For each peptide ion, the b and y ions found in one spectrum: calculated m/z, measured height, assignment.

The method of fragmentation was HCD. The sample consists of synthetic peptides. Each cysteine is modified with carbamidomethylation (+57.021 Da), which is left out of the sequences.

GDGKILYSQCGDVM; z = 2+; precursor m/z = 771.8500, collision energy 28
[150.058,29.0] <y1>;[173.056,4.0] <b2>;
[249.127,35.0] <y2>;[358.172,13.0] <b4>;
[364.154,2.0] <y3>;[421.175,2.0] <y4>;
[471.256,47.0] <b5>;[481.751,2.0] <b9^2+>;
[561.766,7.0] <b10^2+>;[581.206,25.0] <y5>;
[584.340,89.0] <b6>;[590.277,2.0] <b11^2+>;
[647.790,34.0] <b12^2+>;[697.324,9.0] <b13^2+>;
[709.264,10.0] <y6>;[747.404,100.0] <b7>;
[796.296,21.0] <y7>;[834.436,17.0] <b8>;
[959.360,15.0] <y8>;[962.494,27.0] <b9>;
[1072.444,3.0] <y9>;[1122.525,17.0] <b10>;
[1179.546,7.0] <b11>;[1185.528,3.0] <y10>;
[1294.573,52.0] <b12>;[1393.642,7.0] <b13>

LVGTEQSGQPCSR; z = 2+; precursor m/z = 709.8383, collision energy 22
[213.160,13.3] <b2>;[500.271,13.3] <b5>;
[519.234,100.0] <y4>;[603.762,46.7] <y11^2+>;
[628.330,6.7] <b6>;[647.293,6.7] <y5>;
[653.296,13.3] <y12^2+>;[704.314,26.7] <y6>;
[791.346,26.7] <y7>;[900.442,33.3] <b9>;
[919.405,20.0] <y8>;[1048.448,13.3] <y9>;
[1206.517,20.0] <y11>

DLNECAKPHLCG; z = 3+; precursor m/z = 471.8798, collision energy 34
[229.118,40.0] <b2>;[236.070,97.0] <y2>;
[349.154,29.0] <y3>;[471.718,17.0] <y8^2+>;
[486.213,18.0] <y4>;[536.239,19.0] <y9^2+>;
[583.266,100.0] <y5>;[593.261,45.0] <y10^2+>;
[711.361,23.0] <y6>;[782.398,24.0] <y7>;
[942.428,34.0] <y8>

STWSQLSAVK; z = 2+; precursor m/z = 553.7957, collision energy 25
[147.113,47.0] <y1>;[189.087,45.0] <b2>;
[246.181,12.0] <y2>;[317.218,8.0] <y3>;
[375.166,7.0] <b3>;[404.250,19.0] <y4>;
[459.756,100.0] <y8^2+>;[462.198,8.0] <b4>;
[510.280,7.0] <y9^2+>;[517.334,26.0] <y5>;
[590.257,3.0] <b5>;[645.393,42.0] <y6>;
[703.341,2.0] <b6>;[732.425,83.0] <y7>;
[918.504,94.0] <y8>;[960.479,4.0] <b9>

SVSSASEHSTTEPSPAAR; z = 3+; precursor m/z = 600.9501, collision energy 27
[187.108,14.0] <b2>;[274.140,2.0] <b3>;
[299.669,8.0] <y6^2+>;[414.246,4.0] <y4>;
[501.278,1.0] <y5>;[577.283,4.0] <y11^2+>;
[598.331,20.0] <y6>;[685.321,5.0] <y13^2+>;
[720.839,6.0] <y14^2+>;[727.373,2.0] <y7>;
[764.355,12.0] <y15^2+>;[807.871,100.0] <y16^2+>;
[828.421,3.0] <y8>;[929.469,2.0] <y9>;
[1016.501,3.0] <y10>;[1153.560,1.0] <y11>;
[1203.512,3.0] <b12>

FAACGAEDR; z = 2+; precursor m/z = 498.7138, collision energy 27
[175.119,5.0] <y1>;[219.113,59.0] <b2>;
[290.146,20.0] <y2>;[389.661,21.0] <y7^2+>;
[419.188,5.0] <y3>;[425.180,6.0] <y8^2+>;
[450.181,3.0] <b4>;[490.226,7.0] <y4>;
[547.247,55.0] <y5>;[707.282,51.0] <b7>;
[778.315,100.0] <y7>;[849.352,25.0] <y8>